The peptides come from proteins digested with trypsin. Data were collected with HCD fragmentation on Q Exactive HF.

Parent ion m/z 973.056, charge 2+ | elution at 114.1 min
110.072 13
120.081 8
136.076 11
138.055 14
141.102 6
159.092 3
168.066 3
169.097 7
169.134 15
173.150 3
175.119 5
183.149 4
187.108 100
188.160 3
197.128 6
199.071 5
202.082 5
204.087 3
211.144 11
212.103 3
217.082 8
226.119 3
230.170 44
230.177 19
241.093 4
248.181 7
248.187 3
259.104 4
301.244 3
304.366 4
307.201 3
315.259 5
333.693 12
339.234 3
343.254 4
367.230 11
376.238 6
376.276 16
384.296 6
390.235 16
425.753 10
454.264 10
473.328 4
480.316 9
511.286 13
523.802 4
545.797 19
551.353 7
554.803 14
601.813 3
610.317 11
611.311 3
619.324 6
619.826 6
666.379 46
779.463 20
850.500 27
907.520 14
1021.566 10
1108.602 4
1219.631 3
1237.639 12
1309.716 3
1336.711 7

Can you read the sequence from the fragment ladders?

Given a precursor m/z of 973.056 and a charge of 2+, the neutral mass equals 1944.097 Da.

From the N-terminus, the b series, with one proton (1.007) as its origin:
b1 367.230: +366.223 = H with the terminal +229.16
b2 480.316: +113.086 = L/I
b3 551.353: +71.037 = A
b4 666.379: +115.026 = D
b5 779.463: +113.084 = L/I
b6 850.500: +71.037 = A
b7 907.520: +57.020 = G
b8 1021.566: +114.046 = N
b9 1108.602: +87.036 = S
b10 1237.639: +129.037 = E
b11 1336.711: +99.072 = V
Remainder from the last b ion to MH+ minus water: 590.38 = a gap, not read here

Putting the steps together: [+229.1629]-HLADLAGNSEV[590.38 Da]. This is not a full sequence. I and L are not distinguished.

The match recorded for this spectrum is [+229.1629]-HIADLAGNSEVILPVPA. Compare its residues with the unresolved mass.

ILPVPA weighs 590.379, for the gap of 590.38.
Total: 1944.088 Da calculated, 1944.097 Da from the precursor.

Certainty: near certain, 99%
Fragment annotation: imm(H) (110.072); y2-H2O (169.097); internal PV-CO (169.134); internal LP-CO (183.149); y2 (187.108); internal PV (197.128); internal SE-H2O (199.071); internal NS (202.082); internal LP (211.144); internal SE (217.082); whole tag (230.170); internal GNS-H2O (241.093); internal GNS (259.104); a1 (339.234); b1 (367.230); b2 (480.316); b8++ (511.286); b9-H2O++ (545.797); b3 (551.353); b9++ (554.803); b10-H2O++ (610.317); b10++ (619.324); b10++ M+1 (619.826); b4 (666.379); b5 (779.463); b6 (850.500); b7 (907.520); b8 (1021.566); b9 (1108.602); b10-H2O (1219.631); b10 (1237.639); b11 (1336.711)